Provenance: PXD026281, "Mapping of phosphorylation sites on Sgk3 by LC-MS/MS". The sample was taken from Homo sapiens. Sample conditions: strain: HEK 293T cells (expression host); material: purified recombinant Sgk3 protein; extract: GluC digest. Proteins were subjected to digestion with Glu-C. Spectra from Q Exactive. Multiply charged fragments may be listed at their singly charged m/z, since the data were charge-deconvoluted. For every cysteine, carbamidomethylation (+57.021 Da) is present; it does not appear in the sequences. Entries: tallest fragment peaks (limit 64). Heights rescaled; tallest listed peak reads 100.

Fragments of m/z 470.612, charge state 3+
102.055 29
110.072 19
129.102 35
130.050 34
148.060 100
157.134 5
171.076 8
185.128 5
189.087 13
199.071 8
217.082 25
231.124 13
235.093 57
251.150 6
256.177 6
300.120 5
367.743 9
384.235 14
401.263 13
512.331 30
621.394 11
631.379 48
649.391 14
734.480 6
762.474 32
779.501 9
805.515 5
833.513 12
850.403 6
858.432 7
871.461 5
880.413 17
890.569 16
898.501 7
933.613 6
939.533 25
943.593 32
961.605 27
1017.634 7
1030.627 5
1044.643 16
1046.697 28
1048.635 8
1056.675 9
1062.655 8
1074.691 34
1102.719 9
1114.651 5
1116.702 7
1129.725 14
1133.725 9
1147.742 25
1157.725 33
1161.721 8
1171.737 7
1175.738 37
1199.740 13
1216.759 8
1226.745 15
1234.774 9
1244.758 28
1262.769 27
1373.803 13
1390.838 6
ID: RVQKHLKALTSE - 99%
Modifications: none | Molecular formula: C61H108N20O18 | Monoisotopic mass: 1408.8150 Da | Matched intensity: 70% | Backbone bonds with an ion: 10 of 11 | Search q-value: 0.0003 | Source protein: Moesin (MSN, P26038) | Neutral mass: 1408.814 Da
Fragment annotation:
102.055 29 Imm-E
110.072 19 Imm-H
129.102 35 unassigned
130.050 34 y1-H2O
148.060 100 y1
157.134 5 internal AL-CO
171.076 8 internal TS-H2O
185.128 5 internal AL
189.087 13 internal TS
199.071 8 unassigned
217.082 25 y2-H2O
231.124 13 unassigned
235.093 57 y2
251.150 6 internal HL
256.177 6 b2
300.120 5 unassigned
367.743 9 unassigned
384.235 14 b3
401.263 13 unassigned
512.331 30 b4
621.394 11 a5
631.379 48 b5-H2O
649.391 14 b5
734.480 6 a6
762.474 32 b6
779.501 9 unassigned
805.515 5 unassigned
833.513 12 unassigned
850.403 6 unassigned
858.432 7 unassigned
871.461 5 unassigned
880.413 17 unassigned
890.569 16 b7
898.501 7 y8
933.613 6 a8
939.533 25 unassigned
943.593 32 b8-H2O
961.605 27 b8
1017.634 7 unassigned
1030.627 5 unassigned
1044.643 16 unassigned
1046.697 28 a9
1048.635 8 unassigned
1056.675 9 b9-H2O
1062.655 8 unassigned
1074.691 34 b9
1102.719 9 unassigned
1114.651 5 unassigned
1116.702 7 unassigned
1129.725 14 unassigned
1133.725 9 unassigned
1147.742 25 a10
1157.725 33 b10-H2O
1161.721 8 unassigned
1171.737 7 unassigned
1175.738 37 b10
1199.740 13 unassigned
1216.759 8 unassigned
1226.745 15 unassigned
1234.774 9 a11
1244.758 28 b11-H2O
1262.769 27 b11
1373.803 13 unassigned
1390.838 6 unassigned